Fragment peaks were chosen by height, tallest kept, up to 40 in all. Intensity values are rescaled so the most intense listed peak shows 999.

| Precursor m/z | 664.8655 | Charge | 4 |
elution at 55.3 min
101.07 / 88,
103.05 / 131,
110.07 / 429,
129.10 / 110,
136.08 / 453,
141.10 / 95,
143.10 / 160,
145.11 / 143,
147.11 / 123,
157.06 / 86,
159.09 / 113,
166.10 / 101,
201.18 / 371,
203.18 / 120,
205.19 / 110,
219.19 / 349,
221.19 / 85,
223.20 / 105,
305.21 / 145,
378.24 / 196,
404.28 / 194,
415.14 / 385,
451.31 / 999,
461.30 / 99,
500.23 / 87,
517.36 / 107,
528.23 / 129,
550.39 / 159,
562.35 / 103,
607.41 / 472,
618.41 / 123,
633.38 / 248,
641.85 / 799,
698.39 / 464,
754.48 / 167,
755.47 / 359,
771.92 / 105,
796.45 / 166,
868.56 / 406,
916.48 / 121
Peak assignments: 110.07: immonium H, 305.21: whole tag, 378.24: b4^2+, 404.28: b1, 415.14: PDSD internal, 451.31: y1, 517.36: b2, 528.23: PDSDL internal, 550.39: y2, 607.41: y3, 618.41: b3, 641.85: b9^2+, 698.39: b10^2+, 754.48: y4, 755.47: b4, 771.92: b11^2+, 868.56: b5, 916.48: b14^2+
Sequence: (+304.21)-VLTHIPDSDLFSSDAFGVK(+304.21) (confidence 0.99)
Theoretical neutral mass: 2655.4369 Da
Backbone bonds with an ion: 13 of 18
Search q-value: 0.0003
Precursor neutral mass: 2655.433 Da
Order taken from the database: P6-D9, S12-D14

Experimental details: The digest was prepared with trypsin. Spectra from Q Exactive.